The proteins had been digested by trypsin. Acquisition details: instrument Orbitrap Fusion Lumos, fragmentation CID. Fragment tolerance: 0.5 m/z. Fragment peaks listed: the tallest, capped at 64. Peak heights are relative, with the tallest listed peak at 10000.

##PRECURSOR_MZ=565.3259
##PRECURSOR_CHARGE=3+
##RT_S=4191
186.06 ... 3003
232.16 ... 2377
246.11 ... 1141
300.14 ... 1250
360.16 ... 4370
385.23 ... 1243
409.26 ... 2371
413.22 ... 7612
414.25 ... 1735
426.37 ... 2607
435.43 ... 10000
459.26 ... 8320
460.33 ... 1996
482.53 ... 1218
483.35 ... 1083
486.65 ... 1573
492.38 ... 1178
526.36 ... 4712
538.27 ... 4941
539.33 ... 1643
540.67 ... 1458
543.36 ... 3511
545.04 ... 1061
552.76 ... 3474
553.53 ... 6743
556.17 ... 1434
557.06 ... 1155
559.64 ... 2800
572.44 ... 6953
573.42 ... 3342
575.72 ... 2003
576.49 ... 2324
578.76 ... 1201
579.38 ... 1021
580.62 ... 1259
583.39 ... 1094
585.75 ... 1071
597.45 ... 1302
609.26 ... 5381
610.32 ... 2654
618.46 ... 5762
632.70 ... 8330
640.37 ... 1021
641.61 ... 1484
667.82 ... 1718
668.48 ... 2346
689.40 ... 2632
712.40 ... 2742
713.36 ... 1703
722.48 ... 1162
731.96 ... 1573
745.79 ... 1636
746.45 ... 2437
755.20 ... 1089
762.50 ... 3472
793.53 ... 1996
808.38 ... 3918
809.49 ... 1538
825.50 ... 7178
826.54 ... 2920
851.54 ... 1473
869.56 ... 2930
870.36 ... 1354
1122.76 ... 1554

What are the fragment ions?
186.06 (b2), 232.16 (y2), 300.14 (b3), 360.16 (y3), 385.23 (a4), 413.22 (b4 or b8^2), 435.43 (y8^2), 459.26 (y4), 460.33 (y4 M+1), 526.36 (b5), 552.76 (b11-18^2), 559.64 (prec-18^3), 572.44 (y5), 573.42 (y5 M+1), 579.38 (b6-18), 597.45 (b6), 618.46 (b12^2), 641.61 (y12^2), 712.40 (b7), 731.96 (b14^2), 755.20 (y14^2), 825.50 (b8), 826.54 (b8 M+1), 851.54 (y8-18), 869.56 (y8), 870.36 (y8 M+1), 1122.76 (b11)

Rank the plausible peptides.
NANLLADIPTVIVQGR, probability 0.99